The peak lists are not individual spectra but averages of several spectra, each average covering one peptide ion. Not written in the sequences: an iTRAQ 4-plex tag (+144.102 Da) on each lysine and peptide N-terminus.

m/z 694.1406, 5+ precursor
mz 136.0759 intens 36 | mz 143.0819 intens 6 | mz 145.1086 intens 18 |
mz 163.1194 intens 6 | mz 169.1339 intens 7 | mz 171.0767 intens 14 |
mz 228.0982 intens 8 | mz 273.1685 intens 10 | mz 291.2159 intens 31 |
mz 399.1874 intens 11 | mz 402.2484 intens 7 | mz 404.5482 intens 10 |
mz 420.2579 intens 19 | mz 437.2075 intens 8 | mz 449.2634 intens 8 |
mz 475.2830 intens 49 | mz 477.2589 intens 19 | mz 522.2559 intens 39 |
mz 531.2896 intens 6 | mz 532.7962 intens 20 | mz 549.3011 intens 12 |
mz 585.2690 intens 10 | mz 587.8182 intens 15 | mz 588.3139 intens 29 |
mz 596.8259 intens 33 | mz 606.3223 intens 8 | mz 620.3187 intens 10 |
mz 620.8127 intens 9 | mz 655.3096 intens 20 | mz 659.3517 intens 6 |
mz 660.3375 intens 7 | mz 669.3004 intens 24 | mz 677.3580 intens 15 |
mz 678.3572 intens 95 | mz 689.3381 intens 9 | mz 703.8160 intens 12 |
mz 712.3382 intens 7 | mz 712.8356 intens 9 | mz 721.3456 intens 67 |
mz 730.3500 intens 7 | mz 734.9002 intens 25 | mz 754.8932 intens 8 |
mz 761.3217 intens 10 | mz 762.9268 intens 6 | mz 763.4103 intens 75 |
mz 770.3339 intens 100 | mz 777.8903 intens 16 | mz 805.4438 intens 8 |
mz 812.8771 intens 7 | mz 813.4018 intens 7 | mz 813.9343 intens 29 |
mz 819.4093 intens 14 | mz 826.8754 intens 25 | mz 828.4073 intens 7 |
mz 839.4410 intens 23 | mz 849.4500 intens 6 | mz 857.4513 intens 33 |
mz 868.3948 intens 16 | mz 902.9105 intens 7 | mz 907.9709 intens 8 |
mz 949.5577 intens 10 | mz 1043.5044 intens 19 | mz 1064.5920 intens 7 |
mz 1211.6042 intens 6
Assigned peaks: y1 +K 291.2159; y2 +E 420.2579; y3 +E 549.3011; y4 +Q 677.3580; y5 +K 949.5577; y5++ 475.2830; y6 +D 1064.5920; y6++ 532.7962; y7++ +Q 596.8259; y8++ +Y 678.3572; y9++ +L 734.9002; y10++ +G 763.4103; y11++ +T 813.9343; y12++ +S 857.4513; y13++ +T 907.9709; b1 +Q 273.1685; b3 +GF 477.2589; b5 +PD 689.3381; b10++ 669.3004; b12++ +SD 770.3339; b13++ +L 826.8754; y2-H2O 402.2484; y3-H2O 531.2896; y4-H2O 659.3517; y4-NH3 660.3375; y7-H2O++ 587.8182; y7-NH3++ 588.3139; y10-NH3++ 754.8932; b6-NH3 828.4073; b8-H3PO4 1043.5044; b8-H3PO4++ 522.2559; b10-H3PO4++ 620.3187; b11-H2O++ 703.8160; b12-H3PO4++ 721.3456; b13-H3PO4++ 777.8903; b14-H2O++ 868.3948; a3 449.2634; internal PVSD 399.1874; imm Y 136.0759; cleaved tag 145.1086; b10-H3PO4++ isotope 620.8127
Peptide call: QGFPDRES[Phospho]PVSDLTSTGLYQDKQEEK
Confidence in the match: near certain, 99%
PTMs: phosphorylation on S8
Chemical formula: C138[13C]9H233N37[15N]3O54P
Calculated monoisotopic mass: 3465.6666 Da
Protein: Microtubule-associated protein 1B (Map1b, P14873)
Taxon: Mus musculus

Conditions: The biological source of the sample is Mus musculus. Ions fragmented via HCD.